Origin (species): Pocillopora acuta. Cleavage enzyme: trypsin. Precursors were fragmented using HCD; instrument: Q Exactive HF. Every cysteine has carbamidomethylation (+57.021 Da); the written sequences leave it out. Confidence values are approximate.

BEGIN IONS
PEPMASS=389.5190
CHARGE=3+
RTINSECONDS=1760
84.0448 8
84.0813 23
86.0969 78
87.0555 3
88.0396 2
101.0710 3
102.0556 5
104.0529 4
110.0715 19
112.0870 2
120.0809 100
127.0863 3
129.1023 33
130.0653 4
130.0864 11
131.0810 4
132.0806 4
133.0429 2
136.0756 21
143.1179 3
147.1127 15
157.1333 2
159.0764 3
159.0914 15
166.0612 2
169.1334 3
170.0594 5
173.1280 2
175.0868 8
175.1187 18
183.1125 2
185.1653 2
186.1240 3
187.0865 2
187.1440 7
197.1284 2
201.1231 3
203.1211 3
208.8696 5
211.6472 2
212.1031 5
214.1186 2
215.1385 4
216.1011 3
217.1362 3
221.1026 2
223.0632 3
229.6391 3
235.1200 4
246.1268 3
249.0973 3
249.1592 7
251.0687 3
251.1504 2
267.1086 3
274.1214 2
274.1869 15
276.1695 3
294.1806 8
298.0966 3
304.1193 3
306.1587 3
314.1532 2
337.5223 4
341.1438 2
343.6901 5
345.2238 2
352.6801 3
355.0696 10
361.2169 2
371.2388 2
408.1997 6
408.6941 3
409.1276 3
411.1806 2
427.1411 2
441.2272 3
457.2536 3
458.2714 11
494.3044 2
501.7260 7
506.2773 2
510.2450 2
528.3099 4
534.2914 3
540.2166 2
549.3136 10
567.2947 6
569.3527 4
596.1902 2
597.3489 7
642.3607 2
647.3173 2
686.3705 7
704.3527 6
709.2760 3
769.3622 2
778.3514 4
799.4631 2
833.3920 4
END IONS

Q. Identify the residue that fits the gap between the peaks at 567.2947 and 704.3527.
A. The residue mass of histidine (H) is 137.0589, which matches the gap of 137.0580.

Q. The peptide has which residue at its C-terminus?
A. It is lysine (K).

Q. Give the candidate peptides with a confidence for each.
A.
1) FWEHCIFK	high, 99%

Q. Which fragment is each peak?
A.
m/z 84.04: Imm-E-H2O
m/z 84.08: Imm-K-NH3
m/z 86.10: Imm-L/I
m/z 102.06: Imm-E
m/z 110.07: Imm-H
m/z 120.08: Imm-F
m/z 129.10: y1-H2O
m/z 130.09: y1-NH3
m/z 133.04: Imm-C(cam)
m/z 147.11: y1
m/z 159.09: Imm-W
m/z 246.13: internal CI-CO
m/z 249.10: internal EH-H2O
m/z 267.11: internal EH
m/z 274.12: internal CI
m/z 276.17: y2-H2O
m/z 294.18: y2
m/z 298.10: internal HC
m/z 306.16: a2
m/z 352.68: y5²⁺
m/z 408.20: y6-H2O²⁺
m/z 409.13: internal EHC-H2O
m/z 411.18: internal HCI
m/z 427.14: internal EHC
m/z 510.25: y7²⁺
m/z 567.29: y4
m/z 704.35: y5
m/z 833.39: y6

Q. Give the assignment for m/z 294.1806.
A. The identity of the m/z 294.1806 peak is y2: the last 2 residues (FK), charge 1+.

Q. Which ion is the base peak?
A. The annotation at m/z 120.0809 is Imm-F, which stands for the immonium ion of phenylalanine.